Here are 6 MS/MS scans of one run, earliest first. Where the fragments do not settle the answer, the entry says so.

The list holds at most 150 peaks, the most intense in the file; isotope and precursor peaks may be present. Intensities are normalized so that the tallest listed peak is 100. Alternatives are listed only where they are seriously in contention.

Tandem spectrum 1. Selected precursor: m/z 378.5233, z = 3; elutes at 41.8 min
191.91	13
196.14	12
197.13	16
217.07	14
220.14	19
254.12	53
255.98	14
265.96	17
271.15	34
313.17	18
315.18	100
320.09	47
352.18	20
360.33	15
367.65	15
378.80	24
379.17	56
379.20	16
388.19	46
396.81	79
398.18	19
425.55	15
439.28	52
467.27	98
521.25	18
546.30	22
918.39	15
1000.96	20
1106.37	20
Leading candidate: no confident match

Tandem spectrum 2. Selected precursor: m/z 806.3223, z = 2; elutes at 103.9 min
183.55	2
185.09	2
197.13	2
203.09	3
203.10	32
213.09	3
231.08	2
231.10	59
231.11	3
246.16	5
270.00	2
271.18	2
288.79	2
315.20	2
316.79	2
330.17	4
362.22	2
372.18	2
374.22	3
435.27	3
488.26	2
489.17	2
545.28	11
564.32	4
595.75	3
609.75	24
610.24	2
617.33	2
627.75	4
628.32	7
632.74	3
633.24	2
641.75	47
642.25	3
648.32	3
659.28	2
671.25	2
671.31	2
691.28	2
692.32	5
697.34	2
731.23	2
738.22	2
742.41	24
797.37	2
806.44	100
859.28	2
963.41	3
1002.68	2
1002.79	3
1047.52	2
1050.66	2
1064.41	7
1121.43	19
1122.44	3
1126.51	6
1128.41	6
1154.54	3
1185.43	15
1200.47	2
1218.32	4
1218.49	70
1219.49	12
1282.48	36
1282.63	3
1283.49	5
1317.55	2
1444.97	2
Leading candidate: no reliable match

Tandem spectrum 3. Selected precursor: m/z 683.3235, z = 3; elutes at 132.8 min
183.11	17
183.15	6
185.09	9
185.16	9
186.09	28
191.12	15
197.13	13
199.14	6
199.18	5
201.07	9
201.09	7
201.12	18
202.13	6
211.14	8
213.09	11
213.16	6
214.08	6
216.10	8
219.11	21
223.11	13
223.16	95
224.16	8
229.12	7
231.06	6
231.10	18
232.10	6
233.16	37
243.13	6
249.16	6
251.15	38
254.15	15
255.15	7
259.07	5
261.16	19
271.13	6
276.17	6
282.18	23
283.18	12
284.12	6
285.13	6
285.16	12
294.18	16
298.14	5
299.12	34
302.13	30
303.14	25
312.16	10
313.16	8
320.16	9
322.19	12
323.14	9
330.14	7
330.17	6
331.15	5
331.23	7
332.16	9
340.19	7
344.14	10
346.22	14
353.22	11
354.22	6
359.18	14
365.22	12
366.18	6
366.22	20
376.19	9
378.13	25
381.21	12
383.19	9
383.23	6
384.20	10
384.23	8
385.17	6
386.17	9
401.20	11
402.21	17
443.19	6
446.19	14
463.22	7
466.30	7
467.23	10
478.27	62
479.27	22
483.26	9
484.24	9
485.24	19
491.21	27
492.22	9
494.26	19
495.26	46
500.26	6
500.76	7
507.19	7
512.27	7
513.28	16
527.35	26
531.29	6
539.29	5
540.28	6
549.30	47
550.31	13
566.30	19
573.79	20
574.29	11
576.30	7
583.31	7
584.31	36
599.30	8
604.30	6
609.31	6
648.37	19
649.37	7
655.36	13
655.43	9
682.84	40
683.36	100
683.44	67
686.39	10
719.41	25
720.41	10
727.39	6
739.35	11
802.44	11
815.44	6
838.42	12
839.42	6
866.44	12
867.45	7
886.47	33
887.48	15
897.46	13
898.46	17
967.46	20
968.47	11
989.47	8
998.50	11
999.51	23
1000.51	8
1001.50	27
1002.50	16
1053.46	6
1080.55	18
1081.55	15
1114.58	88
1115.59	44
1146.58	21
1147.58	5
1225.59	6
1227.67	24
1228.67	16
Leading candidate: no peptide assigned

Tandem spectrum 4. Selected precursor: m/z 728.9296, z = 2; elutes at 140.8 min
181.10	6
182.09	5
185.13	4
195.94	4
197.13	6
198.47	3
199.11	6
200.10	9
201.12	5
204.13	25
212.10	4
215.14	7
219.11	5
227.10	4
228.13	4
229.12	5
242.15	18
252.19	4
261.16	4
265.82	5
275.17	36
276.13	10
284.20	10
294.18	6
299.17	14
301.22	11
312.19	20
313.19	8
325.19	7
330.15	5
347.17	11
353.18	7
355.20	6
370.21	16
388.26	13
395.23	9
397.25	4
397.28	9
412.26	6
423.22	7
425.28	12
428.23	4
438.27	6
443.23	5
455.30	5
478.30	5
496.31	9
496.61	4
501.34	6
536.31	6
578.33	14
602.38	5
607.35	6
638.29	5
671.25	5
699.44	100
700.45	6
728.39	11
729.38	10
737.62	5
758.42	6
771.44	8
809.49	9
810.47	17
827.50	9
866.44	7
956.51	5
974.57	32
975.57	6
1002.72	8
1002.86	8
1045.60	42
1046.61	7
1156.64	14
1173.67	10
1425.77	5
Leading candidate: QVALAEEIATKRK, probability 0.35; else none of these, probability 0.65
Peak assignments:
* 974.57 = y8
* 1045.60 = y9
* 228.13 = b2
* 299.17 = b3
* 412.26 = b4
* 395.23 = b4-NH3
* 284.20 = internal VAL
* 975.57 = y8 isotope
* 1046.61 = y9 isotope

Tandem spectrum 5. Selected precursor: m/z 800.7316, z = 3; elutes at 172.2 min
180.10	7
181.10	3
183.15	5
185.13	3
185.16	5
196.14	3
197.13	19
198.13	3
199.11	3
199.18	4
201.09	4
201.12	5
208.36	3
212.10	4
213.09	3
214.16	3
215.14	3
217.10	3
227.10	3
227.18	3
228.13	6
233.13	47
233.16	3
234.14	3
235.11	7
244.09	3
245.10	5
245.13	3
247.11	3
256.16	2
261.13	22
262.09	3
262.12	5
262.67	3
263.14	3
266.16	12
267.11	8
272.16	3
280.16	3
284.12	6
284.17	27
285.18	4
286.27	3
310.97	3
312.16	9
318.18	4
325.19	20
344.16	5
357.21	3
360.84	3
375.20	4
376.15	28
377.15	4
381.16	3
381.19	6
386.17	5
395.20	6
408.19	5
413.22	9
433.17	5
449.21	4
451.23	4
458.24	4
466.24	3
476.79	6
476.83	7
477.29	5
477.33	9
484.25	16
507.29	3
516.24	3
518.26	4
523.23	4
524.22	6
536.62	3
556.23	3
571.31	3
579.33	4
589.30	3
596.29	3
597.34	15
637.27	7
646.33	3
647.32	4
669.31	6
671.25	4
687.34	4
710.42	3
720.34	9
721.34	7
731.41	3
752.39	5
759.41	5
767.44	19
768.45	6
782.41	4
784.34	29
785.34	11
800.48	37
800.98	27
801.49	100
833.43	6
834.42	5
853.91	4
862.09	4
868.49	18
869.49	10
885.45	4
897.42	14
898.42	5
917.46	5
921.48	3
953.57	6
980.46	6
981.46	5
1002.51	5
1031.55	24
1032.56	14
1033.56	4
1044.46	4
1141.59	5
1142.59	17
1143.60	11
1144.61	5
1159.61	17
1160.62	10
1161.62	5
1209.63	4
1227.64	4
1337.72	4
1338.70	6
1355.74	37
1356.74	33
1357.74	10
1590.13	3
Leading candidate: unidentified
A peptide near this m/z would explain some peaks: M[+15.9949]IDFGGFLM[+15.9949]PVQYTGIIAEHK, 3+, precursor 800.39. Ions: b2 261.13, y2 284.17, b3 376.15, y3 413.22, y4 484.25, y5 597.34, b6 637.27, y6 710.42, y7 767.44, b7 784.34, y8 868.49, b8 897.42, y9 1031.55, b9 1044.46, y10 1159.61, y12 1355.74

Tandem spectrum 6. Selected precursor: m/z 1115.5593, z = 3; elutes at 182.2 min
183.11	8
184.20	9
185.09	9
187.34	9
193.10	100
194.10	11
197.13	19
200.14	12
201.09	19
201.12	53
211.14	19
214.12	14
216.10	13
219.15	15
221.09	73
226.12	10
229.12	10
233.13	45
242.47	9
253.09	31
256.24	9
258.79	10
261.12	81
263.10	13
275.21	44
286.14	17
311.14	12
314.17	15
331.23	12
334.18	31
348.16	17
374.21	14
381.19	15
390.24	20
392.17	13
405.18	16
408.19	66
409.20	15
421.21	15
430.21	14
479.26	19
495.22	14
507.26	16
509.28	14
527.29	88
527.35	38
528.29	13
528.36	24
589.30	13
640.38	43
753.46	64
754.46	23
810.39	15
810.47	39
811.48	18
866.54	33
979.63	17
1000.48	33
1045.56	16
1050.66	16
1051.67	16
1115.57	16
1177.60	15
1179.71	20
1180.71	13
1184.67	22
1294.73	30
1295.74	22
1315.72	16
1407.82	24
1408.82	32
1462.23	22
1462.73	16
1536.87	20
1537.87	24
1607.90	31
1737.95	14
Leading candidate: no peptide assigned

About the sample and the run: The origin of the sample is Chlorobaculum tepidum TLS. Sample details: material: whole cell lysate; time: 40 hours post incubation. The digestion used trypsin. Fragmentation was done with HCD.